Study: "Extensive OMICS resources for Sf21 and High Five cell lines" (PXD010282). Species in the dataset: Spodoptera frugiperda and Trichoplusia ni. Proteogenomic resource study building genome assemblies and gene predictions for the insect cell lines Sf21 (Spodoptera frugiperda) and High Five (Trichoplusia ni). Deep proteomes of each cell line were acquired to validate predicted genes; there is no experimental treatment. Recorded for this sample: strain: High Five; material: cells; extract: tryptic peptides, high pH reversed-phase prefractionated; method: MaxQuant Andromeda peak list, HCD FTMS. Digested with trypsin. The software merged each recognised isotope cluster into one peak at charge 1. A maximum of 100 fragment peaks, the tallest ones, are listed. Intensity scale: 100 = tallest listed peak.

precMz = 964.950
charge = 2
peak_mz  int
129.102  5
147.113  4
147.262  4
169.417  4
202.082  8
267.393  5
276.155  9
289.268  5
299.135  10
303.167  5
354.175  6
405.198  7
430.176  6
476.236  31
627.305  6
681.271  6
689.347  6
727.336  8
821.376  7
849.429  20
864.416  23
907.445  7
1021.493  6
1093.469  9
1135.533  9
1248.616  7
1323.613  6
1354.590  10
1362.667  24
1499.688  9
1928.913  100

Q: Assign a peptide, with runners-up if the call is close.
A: SNPMHNLNNAFNVAEEK - almost certain

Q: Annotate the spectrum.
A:
129.102 y1-H2O
147.113 y1
202.082 b2
276.155 y2
299.135 b3
405.198 y3
430.176 b4
476.236 y4
681.271 b6
689.347 y6
727.336 b13²⁺
864.416 y15²⁺
907.445 y8
1021.493 y9
1093.469 b10
1135.533 y10
1248.616 y11
1354.590 b12
1362.667 y12

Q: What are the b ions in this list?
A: b2, b3, b4, b6, b10, b12 and b13.

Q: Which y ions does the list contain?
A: y1, y2, y3, y4, y6, y8, y9, y10, y11, y12 and y15.

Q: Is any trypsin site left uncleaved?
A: No missed sites.

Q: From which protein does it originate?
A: Spectrin beta chain, non-erythrocytic 2 (LOC118267743, A0A9R0DMT1, Spodoptera frugiperda), residues 224 to 240; number of other genes with the same peptide: 2.